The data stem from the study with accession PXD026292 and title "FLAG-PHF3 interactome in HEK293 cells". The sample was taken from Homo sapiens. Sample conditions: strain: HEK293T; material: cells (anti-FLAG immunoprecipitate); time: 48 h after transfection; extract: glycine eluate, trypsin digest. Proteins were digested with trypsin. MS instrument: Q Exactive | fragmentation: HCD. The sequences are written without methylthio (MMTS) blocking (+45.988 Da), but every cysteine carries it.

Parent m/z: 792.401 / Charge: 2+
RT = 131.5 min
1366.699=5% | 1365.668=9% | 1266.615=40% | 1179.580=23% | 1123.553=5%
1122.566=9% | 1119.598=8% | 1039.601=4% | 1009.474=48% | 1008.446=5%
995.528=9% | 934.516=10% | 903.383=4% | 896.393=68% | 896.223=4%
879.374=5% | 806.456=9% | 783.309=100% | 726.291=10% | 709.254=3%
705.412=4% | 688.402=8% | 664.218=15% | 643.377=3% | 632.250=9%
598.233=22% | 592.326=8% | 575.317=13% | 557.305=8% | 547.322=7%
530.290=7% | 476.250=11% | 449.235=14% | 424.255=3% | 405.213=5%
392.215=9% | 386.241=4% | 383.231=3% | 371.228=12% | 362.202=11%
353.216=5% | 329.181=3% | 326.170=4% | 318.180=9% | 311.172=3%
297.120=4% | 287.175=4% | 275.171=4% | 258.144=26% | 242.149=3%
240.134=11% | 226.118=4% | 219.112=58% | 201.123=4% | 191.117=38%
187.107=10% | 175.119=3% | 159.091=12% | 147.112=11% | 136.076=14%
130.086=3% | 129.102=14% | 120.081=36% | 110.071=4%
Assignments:
ion	m/z
y1+ +K	147.112
y2+ +Q	275.171
y3+ +S	362.202
y4+ +S	449.235
y5+ +C	598.233
y6+ +Q	726.291
y7+ +G	783.309
y8+ +I	896.393
y9+ +L	1009.474
y10+ +L	1122.566
y11+ +G	1179.580
y12+ +S	1266.615
b2+ +AF	219.112
b3+ +V	318.180
b4+ +S	405.213
b6+ +GL	575.317
b7+ +L	688.402
y1-H2O+	129.102
y1-NH3+	130.086
y2-NH3+	258.144
y6-NH3+	709.254
y8-NH3+	879.374
b6-H2O+	557.305
a2+	191.117
a6+	547.322
internal VS	187.107
internal SGLL	371.228
imm F	120.081
Likeliest peptide: AFVSGLLIGQCSSQK (99%)
PTMs: only the fixed ones; Elemental formula: C68H114N18O21S2; Matched intensity: 73%; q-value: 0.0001; Protein: Protein odr-4 homolog (ODR4, Q5SWX8); Taxon: Homo sapiens; Stretches of unproven order: A1-F2